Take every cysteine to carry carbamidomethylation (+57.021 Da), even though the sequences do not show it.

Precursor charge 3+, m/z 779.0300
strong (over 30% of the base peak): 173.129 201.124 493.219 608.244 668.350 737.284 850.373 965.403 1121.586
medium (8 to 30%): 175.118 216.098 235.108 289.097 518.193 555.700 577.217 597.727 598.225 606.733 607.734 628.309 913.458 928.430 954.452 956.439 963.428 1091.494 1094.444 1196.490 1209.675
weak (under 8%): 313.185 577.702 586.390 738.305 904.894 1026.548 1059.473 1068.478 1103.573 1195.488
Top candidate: SIEGPSKVDINTEDLEDGTCR
Est. probability: 0.99
Modified residues: only the fixed ones | Chemical formula: C94H155N27O40S | Mass error: +1.6 ppm | Protein: Filamin-A (FLNA, P21333) | Measured neutral mass: 2334.068 Da
Annotated peaks: 175.118 [y1]; 493.219 [y4]; 608.244 [y5]; 737.284 [y6]; 850.373 [y7]; 965.403 [y8]; 1094.444 [y9]; 1195.488 [y10]; 201.124 [b2]; 913.458 [b9]; 1026.548 [b10]; 1059.473 [y19-NH3++]; 173.129 [a2]; 216.098 [internal-NT]; 313.185 [internal-PSK]; 1196.490 [y10 M+1]

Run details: Taxon: Homo sapiens. Experimental condition: material: saphenous vein tissue; clinical group: varicose vein; extract: 4 M guanidine hydrochloride extract. Which fragmentation method? HCD.